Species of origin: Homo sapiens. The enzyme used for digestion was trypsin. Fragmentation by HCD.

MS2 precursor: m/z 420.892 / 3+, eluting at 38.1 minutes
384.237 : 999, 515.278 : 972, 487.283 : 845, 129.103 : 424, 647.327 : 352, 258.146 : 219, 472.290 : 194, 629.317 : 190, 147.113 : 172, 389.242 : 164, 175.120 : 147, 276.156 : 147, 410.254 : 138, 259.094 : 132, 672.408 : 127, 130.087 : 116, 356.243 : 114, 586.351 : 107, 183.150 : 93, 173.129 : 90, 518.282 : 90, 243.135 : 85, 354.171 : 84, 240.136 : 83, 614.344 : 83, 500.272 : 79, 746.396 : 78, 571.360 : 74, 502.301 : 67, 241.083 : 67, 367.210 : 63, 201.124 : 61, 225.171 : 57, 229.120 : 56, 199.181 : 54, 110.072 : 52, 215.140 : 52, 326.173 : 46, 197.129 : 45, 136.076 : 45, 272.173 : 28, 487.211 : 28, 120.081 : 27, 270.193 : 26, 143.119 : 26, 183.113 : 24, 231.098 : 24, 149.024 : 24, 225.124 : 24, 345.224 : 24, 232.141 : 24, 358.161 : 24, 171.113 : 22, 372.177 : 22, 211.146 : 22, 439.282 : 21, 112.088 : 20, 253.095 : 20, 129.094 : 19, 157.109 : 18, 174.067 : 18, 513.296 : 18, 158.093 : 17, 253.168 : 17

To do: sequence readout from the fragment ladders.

The precursor at m/z 420.892 with charge 3+ has a neutral mass of 1259.654 Da.

y ions: C-terminus first, starting mass water plus a proton (19.018):
y1 147.113: +128.095 = K
y2 276.156: +129.043 = E
y3 389.242: +113.086 = L/I
y4 518.282: +129.040 = E
y5 647.327: +129.045 = E
y6 746.396: +99.069 = V
Final y -> MH+: 514.27 = a stretch of undetermined residues

Start at 1.007 (a proton) and follow the b series from the N-terminus:
b2 270.193: +269.186 = a gap that could be L/I + R
b3 384.237: +114.044 = N
b4 515.278: +131.041 = M
b5 614.344: +99.066 = V

Putting the steps together: <269.186>NMVEELEK. This is not a full sequence. Any L could be I.

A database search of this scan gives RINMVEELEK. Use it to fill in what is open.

269.186: RI, 269.185 by calculation
Calculated mass 1259.654 Da; observed 1259.654 Da.

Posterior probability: 99%
Identified fragments:
384.237,b3
515.278,b4
487.283,a4
129.103,y1-18
647.327,y5
258.146,b4^2
629.317,y5-18
147.113,y1
389.242,y3
276.156,y2
259.094,internal EE
130.087,y1-17
356.243,a3
586.351,a5
518.282,y4
243.135,internal EL
614.344,b5
500.272,y4-18
746.396,y6
241.083,internal EE-18
367.210,b3-17
201.124,internal VE-28
229.120,internal VE
215.140,internal EL-28
270.193,b2
231.098,internal EE-28
225.124,internal EL-18
358.161,internal VEE
372.177,internal EEL
112.088,R-17 immonium
253.168,b2-17